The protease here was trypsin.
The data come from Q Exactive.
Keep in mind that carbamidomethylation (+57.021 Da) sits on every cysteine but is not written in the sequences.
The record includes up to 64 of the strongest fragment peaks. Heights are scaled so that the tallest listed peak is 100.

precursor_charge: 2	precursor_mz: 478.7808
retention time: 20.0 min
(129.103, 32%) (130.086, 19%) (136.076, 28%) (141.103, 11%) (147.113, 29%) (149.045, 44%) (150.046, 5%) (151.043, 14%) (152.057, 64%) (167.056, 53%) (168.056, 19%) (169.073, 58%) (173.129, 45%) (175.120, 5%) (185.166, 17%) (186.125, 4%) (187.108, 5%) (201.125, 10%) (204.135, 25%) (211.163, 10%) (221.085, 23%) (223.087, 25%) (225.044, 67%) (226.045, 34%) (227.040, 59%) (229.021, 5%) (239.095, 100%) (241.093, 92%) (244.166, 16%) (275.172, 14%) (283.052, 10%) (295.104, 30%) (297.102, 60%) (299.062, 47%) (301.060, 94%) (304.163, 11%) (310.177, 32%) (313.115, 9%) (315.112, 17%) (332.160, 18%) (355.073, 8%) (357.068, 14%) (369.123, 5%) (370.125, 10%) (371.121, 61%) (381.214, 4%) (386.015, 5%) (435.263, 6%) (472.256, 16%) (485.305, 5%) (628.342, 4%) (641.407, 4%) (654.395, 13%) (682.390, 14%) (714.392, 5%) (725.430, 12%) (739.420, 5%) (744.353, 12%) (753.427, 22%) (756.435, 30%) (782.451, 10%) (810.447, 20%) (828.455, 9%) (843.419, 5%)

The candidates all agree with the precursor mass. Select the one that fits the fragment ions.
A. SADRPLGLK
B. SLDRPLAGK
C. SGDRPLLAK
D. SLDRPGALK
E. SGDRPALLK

B fits best.

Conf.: 99%
Fragment ions: {"173.129": "a2", "129.103": "y1-H2O", "756.435": "y7", "147.113": "y1", "204.135": "y2", "753.427": "b7", "810.447": "b8", "130.086": "y1-NH3", "472.256": "b4", "682.390": "b6", "275.172": "y3", "654.395": "a6", "725.430": "a7", "201.125": "b2", "782.451": "a8", "435.263": "y8²⁺", "187.108": "y2-NH3", "485.305": "y5", "739.420": "y7-NH3", "186.125": "y2-H2O", "641.407": "y6"}